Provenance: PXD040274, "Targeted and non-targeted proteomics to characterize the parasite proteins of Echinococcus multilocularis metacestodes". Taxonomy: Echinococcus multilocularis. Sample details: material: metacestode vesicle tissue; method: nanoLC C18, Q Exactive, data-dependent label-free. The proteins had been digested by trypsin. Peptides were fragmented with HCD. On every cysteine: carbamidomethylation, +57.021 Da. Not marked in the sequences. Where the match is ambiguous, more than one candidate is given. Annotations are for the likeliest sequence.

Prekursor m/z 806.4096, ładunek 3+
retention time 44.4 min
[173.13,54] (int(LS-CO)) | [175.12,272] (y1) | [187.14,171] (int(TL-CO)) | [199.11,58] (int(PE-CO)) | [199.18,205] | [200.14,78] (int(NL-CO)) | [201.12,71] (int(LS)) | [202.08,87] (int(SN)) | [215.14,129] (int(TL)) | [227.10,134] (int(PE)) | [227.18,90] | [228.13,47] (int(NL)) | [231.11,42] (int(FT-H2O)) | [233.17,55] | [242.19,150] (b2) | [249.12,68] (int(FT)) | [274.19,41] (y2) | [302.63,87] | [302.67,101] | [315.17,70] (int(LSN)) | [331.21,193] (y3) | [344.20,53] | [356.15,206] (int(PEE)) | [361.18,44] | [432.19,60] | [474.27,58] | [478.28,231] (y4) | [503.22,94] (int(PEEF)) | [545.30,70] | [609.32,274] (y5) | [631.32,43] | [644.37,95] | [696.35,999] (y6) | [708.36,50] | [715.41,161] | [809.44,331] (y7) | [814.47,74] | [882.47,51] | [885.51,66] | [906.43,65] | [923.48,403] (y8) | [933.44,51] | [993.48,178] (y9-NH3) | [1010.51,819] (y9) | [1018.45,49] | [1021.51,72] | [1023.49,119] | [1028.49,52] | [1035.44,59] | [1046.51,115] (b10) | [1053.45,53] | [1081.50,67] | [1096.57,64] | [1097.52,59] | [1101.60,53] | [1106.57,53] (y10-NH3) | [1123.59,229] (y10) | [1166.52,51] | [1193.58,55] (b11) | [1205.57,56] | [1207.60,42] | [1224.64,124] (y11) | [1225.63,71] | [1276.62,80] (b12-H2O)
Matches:
1. LKPEEFTGGSFTLSNLSMFGVR (secure)
Molecular formula: C109H169N27O33S; Monoisotopic mass: 2416.2097 Da; Matched intensity: 71%; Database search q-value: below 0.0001; From protein: Dihydrolipoamide acetyltransferase component of pyruvate dehydrogenase complex (A0A068Y5U3); Protein's organism: Echinococcus multilocularis
Likely also present: LITVEDHGPEGGLSEAVAVALGER/3 at m/z 807.09, with b2 227.18, y3 361.18, y4 474.27, y5 545.30, y6 644.37, y7 715.41, y9 885.51, b12 1205.57